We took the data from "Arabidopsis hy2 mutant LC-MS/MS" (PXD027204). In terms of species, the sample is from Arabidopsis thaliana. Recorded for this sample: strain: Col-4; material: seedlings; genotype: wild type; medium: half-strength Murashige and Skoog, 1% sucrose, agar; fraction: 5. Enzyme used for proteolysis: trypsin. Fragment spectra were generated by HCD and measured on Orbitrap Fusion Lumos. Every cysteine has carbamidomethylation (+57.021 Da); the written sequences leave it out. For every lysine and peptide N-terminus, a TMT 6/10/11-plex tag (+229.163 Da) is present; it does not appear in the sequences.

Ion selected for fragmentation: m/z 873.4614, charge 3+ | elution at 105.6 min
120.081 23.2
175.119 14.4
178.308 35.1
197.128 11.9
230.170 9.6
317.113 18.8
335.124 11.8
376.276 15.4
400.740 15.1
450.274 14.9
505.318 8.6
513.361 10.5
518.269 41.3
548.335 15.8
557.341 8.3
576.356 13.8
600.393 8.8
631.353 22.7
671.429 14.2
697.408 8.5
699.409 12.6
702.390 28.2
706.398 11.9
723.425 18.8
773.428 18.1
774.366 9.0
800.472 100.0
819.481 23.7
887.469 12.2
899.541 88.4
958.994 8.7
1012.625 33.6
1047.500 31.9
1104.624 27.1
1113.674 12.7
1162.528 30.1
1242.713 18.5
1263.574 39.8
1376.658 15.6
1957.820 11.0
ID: LGISAEVITELTDCNAALSQQR
Confidence: very strong, 99%
Modified residues: only the fixed ones | Theoretical neutral mass: 2617.3584 Da | Precursor error: +1.5 ppm | Explained intensity: 63% | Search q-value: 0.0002 | Neutral mass: 2617.362 Da
Peak identities: 800.472 is b6, 899.541 is b7, 518.269 is y4, 1263.574 is y11, 1012.625 is b8, 1047.500 is y9, 1162.528 is y10, 702.390 is y6, 631.353 is y5, 1242.713 is b10, 773.428 is y7, 1376.658 is y12, 175.119 is y1, 671.429 is b5, 1113.674 is b9, 887.469 is y8, 513.361 is b3, 230.170 is cleaved tag, 600.393 is b4